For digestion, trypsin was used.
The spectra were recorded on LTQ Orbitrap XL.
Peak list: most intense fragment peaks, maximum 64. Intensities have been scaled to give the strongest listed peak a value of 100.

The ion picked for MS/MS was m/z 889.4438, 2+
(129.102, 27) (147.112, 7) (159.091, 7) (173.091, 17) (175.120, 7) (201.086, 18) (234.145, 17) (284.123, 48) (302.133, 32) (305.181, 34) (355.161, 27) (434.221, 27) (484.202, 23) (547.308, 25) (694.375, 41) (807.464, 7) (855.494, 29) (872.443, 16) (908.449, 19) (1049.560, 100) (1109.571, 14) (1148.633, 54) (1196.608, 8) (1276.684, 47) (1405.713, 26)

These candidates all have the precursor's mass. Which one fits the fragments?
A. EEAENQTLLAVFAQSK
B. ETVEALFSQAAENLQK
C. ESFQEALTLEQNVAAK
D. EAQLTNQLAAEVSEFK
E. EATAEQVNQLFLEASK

Pick E, EATAEQVNQLFLEASK.

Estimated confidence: good, 90%
Marked peaks:
y1-H2O: 129.102
y1: 147.112
a2: 173.091
b2: 201.086
y2: 234.145
b3-H2O: 284.123
b3: 302.133
y3: 305.181
b4-H2O: 355.161
y4: 434.221
b5-H2O: 484.202
y5: 547.308
y6: 694.375
y7: 807.464
y9: 1049.560
y10: 1148.633
y11: 1276.684
y12: 1405.713